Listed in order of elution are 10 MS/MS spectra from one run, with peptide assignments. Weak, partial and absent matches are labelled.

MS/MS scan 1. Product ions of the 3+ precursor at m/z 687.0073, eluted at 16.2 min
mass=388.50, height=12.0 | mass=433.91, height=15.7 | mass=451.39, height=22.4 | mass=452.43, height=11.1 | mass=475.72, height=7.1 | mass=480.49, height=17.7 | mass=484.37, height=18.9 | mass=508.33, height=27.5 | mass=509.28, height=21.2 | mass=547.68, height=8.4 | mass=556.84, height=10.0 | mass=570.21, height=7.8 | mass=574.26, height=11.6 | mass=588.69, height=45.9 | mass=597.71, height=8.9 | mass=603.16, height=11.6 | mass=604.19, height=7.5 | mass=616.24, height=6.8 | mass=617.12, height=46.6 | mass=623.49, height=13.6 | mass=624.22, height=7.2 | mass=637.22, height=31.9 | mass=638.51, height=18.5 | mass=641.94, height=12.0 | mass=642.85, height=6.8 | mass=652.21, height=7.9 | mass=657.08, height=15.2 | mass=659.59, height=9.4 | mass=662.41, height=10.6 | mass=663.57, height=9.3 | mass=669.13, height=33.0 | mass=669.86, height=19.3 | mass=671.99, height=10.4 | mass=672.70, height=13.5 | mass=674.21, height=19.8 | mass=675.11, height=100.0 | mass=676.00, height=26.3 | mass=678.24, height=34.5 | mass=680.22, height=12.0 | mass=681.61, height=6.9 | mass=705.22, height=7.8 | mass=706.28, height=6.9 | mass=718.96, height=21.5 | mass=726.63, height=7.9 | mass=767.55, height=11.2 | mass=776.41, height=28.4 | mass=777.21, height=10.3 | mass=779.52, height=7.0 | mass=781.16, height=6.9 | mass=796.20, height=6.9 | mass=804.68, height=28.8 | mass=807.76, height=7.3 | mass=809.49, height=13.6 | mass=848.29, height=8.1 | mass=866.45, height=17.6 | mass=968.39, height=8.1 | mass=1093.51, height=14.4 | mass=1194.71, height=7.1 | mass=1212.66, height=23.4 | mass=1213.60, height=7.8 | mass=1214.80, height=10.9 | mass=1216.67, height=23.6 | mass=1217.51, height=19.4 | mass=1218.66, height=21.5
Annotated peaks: y1+ +K(+304.21) = 451.39, y2+ +G = 508.33, y3+ +D = 623.49, y5+ +EG = 809.49, y6+ +G = 866.45, y6++ = 433.91, y7++ +T = 484.37, y9++ +GS(+27.99) = 570.21, y12++ +AGS = 678.24, b5+ = 776.41, b13++ = 718.96, y4-H2O+ = 662.41, b3-H2O+ = 616.24, b8-H2O++ = 480.49, b11-H2O++ = 617.12, b14-H2O++ = 767.55
Assignment: (+304.21)-EEAAAGSGS(+27.99)TGEGDGK(+304.21)
Confidence in the match: 0.50
Other contenders: (+304.21)-EEAAAGSGST(+27.99)GEGDGK(+304.21), probability 0.20; (+304.21)-EEAAAGS(+27.99)GSTGEGDGK(+304.21), probability 0.15

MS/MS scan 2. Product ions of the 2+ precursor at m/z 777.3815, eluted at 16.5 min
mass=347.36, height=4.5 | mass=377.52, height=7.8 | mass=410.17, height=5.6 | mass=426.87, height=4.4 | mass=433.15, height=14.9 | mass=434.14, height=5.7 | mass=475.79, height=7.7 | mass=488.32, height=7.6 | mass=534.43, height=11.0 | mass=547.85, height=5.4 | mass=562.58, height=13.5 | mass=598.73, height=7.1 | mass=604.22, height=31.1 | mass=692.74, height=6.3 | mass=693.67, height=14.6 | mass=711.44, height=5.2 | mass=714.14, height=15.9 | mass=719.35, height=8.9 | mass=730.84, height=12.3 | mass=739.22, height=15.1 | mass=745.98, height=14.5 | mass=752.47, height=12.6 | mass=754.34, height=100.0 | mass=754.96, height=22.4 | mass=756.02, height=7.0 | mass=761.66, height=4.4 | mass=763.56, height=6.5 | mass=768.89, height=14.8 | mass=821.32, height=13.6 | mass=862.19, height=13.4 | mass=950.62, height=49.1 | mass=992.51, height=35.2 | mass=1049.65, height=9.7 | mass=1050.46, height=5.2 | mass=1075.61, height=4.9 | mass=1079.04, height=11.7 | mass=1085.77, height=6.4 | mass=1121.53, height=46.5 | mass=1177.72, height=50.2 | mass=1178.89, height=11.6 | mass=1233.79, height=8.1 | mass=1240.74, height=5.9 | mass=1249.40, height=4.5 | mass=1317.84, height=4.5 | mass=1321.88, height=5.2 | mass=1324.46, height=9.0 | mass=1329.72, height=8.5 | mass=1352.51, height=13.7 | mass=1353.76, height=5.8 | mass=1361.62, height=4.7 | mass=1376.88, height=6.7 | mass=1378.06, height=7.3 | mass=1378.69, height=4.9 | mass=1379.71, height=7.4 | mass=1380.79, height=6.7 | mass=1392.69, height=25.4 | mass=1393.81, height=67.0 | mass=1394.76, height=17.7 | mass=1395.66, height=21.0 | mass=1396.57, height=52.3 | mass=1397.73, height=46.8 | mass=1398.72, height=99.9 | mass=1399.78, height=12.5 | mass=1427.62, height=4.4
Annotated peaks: y5+ = 604.22, y8+ +MQE = 992.51, y9+ +E = 1121.53, b1+ +(+304.21)-Q = 433.15, b2+ +E = 562.58, b3+ +M = 693.67, b4+ +Q = 821.32, b5+ +E = 950.62, b6+ +V = 1049.65, b7+ +Q = 1177.72, b9+ +SS(+27.99) = 1379.71, b9-H2O+ = 1361.62, a2+ = 534.43, b1+ isotope = 434.14, b6+ isotope = 1050.46, b7+ isotope = 1178.89, b9+ isotope = 1380.79
Assignment: (+304.21)-QEMQEVQSS(+27.99)R
Confidence in the match: 0.45
Other contenders: (+304.21)-QEMQEVQS(+27.99)SR, probability 0.45

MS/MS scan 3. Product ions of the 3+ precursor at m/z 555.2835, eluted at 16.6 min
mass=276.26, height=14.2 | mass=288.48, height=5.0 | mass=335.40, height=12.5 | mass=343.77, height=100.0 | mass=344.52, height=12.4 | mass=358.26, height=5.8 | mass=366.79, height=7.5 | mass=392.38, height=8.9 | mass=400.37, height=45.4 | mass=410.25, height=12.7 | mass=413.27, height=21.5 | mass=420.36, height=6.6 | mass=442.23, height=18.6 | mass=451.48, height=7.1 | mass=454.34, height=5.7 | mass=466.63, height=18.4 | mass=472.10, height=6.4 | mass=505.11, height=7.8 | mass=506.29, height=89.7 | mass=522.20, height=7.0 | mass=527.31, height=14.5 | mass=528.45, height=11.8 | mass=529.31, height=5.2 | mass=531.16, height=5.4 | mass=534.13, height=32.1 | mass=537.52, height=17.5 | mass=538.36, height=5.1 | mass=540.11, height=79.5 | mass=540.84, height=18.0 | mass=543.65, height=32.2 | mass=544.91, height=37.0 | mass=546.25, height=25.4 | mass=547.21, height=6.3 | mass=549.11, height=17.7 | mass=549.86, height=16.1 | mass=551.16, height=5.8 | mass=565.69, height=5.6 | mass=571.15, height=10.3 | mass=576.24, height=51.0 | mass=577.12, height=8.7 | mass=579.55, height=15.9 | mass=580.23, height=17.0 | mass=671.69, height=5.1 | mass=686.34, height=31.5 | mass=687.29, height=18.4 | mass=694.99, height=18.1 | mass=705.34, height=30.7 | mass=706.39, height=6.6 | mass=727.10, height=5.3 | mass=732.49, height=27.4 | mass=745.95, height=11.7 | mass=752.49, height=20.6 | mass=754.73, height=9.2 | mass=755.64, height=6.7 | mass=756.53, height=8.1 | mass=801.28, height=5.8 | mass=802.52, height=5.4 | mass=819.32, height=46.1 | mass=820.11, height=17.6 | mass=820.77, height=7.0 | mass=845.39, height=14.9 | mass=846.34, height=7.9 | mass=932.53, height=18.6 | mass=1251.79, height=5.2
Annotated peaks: y2+ +TR = 276.26, y3+ +H = 413.27, y4+ +Y = 576.24, y5+ +E = 705.34, y6+ +N = 819.32, y6++ = 410.25, y7+ +L = 932.53, y7++ = 466.63, y8++ +T(+27.99) = 531.16, y9++ +P = 580.23, b1+ +(+304.21)-S = 392.38, b2+ +N = 506.29, b4+ +PT(+27.99) = 732.49, b5+ +L = 845.39, b7++ +NE = 544.91, b8+ +Y = 1251.79, b9++ +H = 694.99, y6-H2O+ = 801.28, y4+ isotope = 577.12, y5+ isotope = 706.39, b5+ isotope = 846.34
Assignment: (+304.21)-SNPT(+27.99)LNEYHTR
Confidence in the match: 0.75
Other contenders: (+304.21)-S(+27.99)NPTLNEYHTR, probability 0.15

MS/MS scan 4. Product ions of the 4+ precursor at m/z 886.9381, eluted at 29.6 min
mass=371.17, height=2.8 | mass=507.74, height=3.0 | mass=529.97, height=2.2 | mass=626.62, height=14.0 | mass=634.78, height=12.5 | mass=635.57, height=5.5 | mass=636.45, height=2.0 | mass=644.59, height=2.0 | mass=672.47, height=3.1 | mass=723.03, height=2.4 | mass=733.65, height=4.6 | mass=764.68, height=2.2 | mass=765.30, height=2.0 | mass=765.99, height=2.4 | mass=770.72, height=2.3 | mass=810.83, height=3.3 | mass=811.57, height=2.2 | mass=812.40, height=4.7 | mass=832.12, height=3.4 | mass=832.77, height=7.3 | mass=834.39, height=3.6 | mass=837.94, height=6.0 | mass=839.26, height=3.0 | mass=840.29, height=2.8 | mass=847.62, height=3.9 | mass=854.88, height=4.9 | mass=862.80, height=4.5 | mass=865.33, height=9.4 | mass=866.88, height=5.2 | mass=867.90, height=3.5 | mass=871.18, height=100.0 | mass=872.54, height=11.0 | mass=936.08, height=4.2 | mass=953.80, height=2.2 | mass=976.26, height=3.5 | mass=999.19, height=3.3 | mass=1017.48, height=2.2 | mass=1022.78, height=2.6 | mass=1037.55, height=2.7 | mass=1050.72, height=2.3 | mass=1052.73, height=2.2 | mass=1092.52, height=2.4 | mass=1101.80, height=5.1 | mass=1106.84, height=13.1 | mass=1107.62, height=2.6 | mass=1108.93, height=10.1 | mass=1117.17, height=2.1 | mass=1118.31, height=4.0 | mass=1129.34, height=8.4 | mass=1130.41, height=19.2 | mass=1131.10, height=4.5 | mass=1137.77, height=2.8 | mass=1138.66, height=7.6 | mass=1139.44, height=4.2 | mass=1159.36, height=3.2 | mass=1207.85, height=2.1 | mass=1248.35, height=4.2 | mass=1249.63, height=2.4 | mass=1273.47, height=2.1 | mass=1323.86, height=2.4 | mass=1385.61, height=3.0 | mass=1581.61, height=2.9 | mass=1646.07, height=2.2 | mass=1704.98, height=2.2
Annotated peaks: none
Assignment: none found

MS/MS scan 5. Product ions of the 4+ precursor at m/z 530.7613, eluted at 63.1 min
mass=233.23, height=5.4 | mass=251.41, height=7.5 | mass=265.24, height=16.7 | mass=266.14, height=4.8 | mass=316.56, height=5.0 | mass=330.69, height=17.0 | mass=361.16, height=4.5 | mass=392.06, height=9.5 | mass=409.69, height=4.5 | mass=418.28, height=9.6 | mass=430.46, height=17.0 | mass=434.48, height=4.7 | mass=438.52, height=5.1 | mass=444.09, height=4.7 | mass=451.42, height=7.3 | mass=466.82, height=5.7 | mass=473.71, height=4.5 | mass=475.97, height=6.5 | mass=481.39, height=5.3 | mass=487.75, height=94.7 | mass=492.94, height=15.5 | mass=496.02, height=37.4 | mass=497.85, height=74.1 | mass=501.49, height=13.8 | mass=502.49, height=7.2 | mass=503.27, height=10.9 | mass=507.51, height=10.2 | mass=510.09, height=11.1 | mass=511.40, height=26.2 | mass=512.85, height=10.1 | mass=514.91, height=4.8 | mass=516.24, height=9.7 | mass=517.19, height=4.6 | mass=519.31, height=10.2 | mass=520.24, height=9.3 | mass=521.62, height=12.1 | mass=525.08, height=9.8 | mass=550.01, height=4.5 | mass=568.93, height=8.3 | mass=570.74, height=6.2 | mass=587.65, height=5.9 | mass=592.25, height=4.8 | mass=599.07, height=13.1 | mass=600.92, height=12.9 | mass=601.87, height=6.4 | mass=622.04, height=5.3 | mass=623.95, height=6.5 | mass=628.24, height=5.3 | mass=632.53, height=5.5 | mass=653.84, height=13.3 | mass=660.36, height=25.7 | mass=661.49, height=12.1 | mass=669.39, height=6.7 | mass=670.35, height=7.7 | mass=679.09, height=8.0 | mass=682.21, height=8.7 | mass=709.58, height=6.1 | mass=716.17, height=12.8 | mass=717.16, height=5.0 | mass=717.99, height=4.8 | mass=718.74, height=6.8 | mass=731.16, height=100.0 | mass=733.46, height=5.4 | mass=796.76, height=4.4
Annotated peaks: y5+ = 669.39, y8++ +AMI = 492.94, y10++ +TD = 600.92, y11++ +Y = 682.21, y12++ +P = 731.16, y12+++ = 487.75, b2++ +(+304.21)-SH = 265.24, b3+ +M = 660.36, b3++ = 330.69, b7++ = 568.93, b1+ or y6++ = 392.06, b6++ or b2-H2O+ = 511.40, b3+ isotope = 661.49
Assignment: (+304.21)-SHMPYTDAMIHEVQ(+0.98)R
Confidence in the match: 0.80
Other contenders: n/a

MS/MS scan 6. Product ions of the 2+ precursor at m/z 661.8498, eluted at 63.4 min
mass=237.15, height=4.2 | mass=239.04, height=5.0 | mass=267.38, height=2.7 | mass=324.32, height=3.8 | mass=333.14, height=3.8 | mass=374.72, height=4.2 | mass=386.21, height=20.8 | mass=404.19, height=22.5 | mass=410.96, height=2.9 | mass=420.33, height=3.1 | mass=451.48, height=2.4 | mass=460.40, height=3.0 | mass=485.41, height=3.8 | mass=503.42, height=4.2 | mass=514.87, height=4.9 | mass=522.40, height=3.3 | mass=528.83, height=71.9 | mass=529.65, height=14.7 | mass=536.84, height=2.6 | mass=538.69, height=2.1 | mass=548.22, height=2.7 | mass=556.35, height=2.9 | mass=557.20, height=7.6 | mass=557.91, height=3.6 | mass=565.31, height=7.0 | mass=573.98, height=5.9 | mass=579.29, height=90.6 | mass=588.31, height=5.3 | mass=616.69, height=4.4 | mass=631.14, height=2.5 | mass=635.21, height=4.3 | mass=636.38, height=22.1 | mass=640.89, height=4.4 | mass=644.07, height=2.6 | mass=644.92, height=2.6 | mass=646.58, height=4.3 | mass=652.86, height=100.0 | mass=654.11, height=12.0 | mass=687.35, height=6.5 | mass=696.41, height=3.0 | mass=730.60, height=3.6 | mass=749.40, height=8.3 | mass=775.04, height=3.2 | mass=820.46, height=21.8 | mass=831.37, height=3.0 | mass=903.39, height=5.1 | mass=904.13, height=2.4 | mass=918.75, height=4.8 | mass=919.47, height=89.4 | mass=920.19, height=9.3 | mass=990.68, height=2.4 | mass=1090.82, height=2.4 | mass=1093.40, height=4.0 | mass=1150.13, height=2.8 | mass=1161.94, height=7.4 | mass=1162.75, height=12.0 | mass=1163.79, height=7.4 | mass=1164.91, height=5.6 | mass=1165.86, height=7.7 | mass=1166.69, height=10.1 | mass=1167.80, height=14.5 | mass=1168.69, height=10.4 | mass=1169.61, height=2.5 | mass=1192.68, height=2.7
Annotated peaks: y3+ +HTF = 404.19, y6+ +IAV = 687.35, y8+ +TD = 903.39, b1+ +(+304.21)-D = 420.33, b3+ +TD = 636.38, b4+ +I = 749.40, b5+ +A = 820.46, b6+ +V = 919.47, b7++ +H = 528.83, b8++ +T = 579.29, y3-H2O+ = 386.21, y5-H2O+ = 556.35, prec-H2O++ = 652.86
Assignment: (+304.21)-DTDIAVHTF
Confidence in the match: 0.99
Other contenders: n/a

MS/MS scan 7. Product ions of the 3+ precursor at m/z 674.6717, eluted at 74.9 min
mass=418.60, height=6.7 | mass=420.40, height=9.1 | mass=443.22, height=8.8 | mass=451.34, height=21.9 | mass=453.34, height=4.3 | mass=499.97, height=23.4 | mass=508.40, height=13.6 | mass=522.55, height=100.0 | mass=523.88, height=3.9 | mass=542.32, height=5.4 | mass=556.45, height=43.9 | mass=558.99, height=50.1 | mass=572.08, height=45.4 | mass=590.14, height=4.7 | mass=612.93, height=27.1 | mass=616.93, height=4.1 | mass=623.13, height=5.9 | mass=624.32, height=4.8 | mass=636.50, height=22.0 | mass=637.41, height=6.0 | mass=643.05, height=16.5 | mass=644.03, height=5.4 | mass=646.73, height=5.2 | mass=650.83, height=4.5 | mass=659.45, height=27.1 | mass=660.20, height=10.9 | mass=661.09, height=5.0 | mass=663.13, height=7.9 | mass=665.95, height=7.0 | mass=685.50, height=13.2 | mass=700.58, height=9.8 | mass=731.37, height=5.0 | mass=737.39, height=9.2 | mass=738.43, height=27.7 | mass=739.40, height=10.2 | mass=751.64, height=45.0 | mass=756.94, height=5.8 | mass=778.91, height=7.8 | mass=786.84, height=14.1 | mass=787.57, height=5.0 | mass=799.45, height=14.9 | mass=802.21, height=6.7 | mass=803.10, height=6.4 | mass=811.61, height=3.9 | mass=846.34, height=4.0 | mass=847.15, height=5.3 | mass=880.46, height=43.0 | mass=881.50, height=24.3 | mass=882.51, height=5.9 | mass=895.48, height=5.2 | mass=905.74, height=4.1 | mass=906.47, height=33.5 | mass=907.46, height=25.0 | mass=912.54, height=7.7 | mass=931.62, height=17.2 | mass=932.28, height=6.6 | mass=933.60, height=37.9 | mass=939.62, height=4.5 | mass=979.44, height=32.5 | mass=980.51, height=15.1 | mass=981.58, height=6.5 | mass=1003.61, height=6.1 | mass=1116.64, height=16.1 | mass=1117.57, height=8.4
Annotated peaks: y8+ = 880.46, y9+ +V = 979.44, y10+ +H = 1116.64, y10++ = 558.99, y12++ +PA = 643.05, b1+ +(+304.21)-D = 420.40, b4+ +GFN = 738.43, b6+ +PA = 906.47, b7++ +H = 522.55, b8++ +V = 572.08, b9++ +E = 636.50, b11++ +AG = 700.58, b12++ +L = 756.94, b4+ isotope = 739.40, y8+ isotope = 881.50, b6+ isotope = 907.46, y9+ isotope = 980.51, y10+ isotope = 1117.57
Assignment: (+304.21)-DGFNPAHVEAGLYGS(+27.99)R
Confidence in the match: 0.85
Other contenders: n/a

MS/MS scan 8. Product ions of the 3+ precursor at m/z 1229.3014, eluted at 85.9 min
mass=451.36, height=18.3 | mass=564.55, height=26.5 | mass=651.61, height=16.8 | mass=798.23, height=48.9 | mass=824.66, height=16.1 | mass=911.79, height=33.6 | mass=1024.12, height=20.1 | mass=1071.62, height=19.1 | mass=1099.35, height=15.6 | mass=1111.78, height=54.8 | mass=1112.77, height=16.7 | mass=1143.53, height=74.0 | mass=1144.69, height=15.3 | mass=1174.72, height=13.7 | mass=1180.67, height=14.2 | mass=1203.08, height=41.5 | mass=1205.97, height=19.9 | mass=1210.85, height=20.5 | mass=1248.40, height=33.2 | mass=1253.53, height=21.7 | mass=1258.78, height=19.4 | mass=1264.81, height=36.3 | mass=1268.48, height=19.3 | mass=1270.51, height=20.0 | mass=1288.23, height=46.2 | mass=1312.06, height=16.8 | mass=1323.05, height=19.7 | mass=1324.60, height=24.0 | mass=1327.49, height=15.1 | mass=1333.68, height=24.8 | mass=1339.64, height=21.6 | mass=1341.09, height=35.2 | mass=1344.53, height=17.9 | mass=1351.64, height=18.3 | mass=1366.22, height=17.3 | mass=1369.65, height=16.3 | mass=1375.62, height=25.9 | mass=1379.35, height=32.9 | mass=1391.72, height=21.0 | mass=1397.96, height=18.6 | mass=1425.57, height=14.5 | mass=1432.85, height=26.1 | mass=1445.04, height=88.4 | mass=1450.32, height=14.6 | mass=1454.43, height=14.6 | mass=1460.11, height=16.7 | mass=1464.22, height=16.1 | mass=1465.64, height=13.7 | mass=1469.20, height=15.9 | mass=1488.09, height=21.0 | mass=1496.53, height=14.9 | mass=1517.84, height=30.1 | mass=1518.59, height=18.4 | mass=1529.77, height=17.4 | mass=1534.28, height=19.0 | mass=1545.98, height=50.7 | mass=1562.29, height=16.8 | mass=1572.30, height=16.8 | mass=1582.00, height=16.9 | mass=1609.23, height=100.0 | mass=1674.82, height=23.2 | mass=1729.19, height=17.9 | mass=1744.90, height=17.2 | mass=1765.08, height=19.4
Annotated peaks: y1+ +K(+304.21) = 451.36, y2+ +L = 564.55, y3+ +S = 651.61, y5+ +IF = 911.79, y7+ +SL = 1111.78, y8+ +V = 1210.85, y12+ = 1582.00, b5+ = 824.66, b10+ = 1432.85, b11+ +I = 1545.98, b12+ +E = 1674.82, b18++ = 1174.72, b19++ +G = 1203.08, b21++ +AV = 1288.23, b24++ +SLI = 1445.04, b25++ +F = 1518.59, b23-H2O++ = 1379.35, y7+ isotope = 1112.77
Assignment: (+304.21)-LSDFGQETSYIEDNSNQN(+0.98)GAVSLIFSLK(+304.21)
Confidence in the match: 0.55
Other contenders: (+304.21)-LSDFGQETSYIEDNSN(+0.98)QNGAVSLIFSLK(+304.21), probability 0.15; (+304.21)-LSDFGQETSYIEDN(+0.98)SNQNGAVSLIFSLK(+304.21), probability 0.10; (+304.21)-LSDFGQETSYIEDNSNQ(+0.98)NGAVSLIFSLK(+304.21), probability 0.05

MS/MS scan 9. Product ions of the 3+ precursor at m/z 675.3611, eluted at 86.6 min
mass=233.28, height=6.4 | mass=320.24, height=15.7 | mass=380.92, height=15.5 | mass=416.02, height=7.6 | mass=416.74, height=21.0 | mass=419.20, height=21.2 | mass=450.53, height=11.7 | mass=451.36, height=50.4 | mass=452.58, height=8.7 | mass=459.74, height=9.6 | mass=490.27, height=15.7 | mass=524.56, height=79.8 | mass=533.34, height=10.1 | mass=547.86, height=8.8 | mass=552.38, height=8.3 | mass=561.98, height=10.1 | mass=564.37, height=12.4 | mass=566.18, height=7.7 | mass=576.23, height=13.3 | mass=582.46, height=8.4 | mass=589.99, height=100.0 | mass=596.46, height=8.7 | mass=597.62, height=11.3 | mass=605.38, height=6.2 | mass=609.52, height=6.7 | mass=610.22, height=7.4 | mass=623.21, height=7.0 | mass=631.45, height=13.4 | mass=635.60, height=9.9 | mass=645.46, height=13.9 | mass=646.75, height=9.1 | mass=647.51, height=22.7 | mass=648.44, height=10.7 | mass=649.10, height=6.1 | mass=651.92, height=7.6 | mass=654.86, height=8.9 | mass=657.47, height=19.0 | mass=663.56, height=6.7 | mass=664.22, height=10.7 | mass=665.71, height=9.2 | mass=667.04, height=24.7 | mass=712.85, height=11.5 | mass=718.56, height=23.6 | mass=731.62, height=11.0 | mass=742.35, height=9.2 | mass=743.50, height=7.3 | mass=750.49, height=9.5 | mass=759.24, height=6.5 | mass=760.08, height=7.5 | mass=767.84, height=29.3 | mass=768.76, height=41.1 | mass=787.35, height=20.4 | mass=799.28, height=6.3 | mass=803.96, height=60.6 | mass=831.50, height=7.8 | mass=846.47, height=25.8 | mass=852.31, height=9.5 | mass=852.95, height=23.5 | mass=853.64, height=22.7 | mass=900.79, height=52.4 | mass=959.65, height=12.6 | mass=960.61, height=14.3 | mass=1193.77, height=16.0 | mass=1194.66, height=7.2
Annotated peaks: y2+ +MT(-18.01) = 233.28, y3+ +S = 320.24, y4+ +V = 419.20, y5+ +A = 490.27, y8+ +EQV = 846.47, y9+ +I = 959.65, y11+ +SF = 1193.77, b2+ +(+304.21)-DI = 533.34, b3+ +N = 647.51, b5+ +LA = 831.50, b8++ +SFI = 589.99, b9++ +E = 654.86, b10++ +Q = 718.56, b13++ +VAV = 852.95, b9-H2O++ = 645.46, b11-H2O++ = 759.24, b3+ isotope = 648.44, y11+ isotope = 1194.66
Assignment: (+304.21)-DINLASFIEQVAVSMT(-18.01)
Confidence in the match: 0.55
Other contenders: (+304.21)-DINLASFIEQVAVS(-18.01)MT, probability 0.30

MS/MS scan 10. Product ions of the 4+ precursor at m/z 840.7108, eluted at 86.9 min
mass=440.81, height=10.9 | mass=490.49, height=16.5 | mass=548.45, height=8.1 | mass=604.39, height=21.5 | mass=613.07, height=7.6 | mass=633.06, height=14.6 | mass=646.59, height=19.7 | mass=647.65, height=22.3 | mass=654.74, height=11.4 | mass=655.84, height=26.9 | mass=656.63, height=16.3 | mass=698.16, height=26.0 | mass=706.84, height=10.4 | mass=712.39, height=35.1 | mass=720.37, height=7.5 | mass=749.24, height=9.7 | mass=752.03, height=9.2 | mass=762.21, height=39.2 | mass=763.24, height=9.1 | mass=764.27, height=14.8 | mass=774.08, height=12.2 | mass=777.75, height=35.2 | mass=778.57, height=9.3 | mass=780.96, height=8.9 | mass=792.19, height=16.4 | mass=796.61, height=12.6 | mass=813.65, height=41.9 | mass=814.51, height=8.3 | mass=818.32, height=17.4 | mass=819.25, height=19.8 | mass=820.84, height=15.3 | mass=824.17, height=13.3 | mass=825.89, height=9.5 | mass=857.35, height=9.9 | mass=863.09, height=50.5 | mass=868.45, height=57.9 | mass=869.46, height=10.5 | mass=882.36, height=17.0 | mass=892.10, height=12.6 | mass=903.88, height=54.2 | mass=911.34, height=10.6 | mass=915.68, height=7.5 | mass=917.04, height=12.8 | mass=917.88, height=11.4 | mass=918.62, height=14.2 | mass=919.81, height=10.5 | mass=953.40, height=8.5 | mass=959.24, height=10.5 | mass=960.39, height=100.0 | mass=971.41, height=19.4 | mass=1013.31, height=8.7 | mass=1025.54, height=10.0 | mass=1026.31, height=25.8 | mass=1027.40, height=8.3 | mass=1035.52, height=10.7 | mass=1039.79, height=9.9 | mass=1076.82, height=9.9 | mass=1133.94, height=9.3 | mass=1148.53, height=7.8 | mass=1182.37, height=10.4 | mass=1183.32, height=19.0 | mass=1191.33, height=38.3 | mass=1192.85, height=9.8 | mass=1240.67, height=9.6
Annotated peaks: y11++ = 613.07, y13++ +VA = 698.16, y14++ +Q = 762.21, y16++ +VL = 868.45, y17++ +A = 903.88, y18++ +I = 960.39, y19++ +M = 1025.54, y21++ +DT = 1133.94, y22++ +S(+27.99) = 1191.33, y23++ +V = 1240.67, b3+ +(+304.21)-EAV = 604.39, b12++ = 813.65, b13++ +V = 863.09
Assignment: (+304.21)-EAVFEVS(+27.99)DTMIAVLQVATGVISTLQIHR
Confidence in the match: 0.25
Other contenders: (+304.21)-EAVFEVSDT(+27.99)MIAVLQVATGVISTLQIHR, probability 0.15

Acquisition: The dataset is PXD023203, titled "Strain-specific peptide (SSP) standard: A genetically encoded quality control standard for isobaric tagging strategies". Sample source (organism): Mus musculus. Mouse liver proteins digested with trypsin, peptides labelled with TMTpro 16-plex, pooled 1:1 across channels, C18 SPE; Orbitrap Eclipse LC-MS with hrMS2, SPS-MS3 or RTS-MS3 acquisition, with or without FAIMS. Recorded for this sample: material: liver; mixed channels: liver from 8 mouse strains (129S1/SvImJ, A/J, C57BL/6J, CAST/EiJ, NOD/ShiLtJ, NZO/HlLtJ, PWK/PhJ, WSB/EiJ). Enzyme used for proteolysis: trypsin. MS instrument: Orbitrap Eclipse | fragmentation: CID. Expect fragment mass errors of up to 0.5 m/z.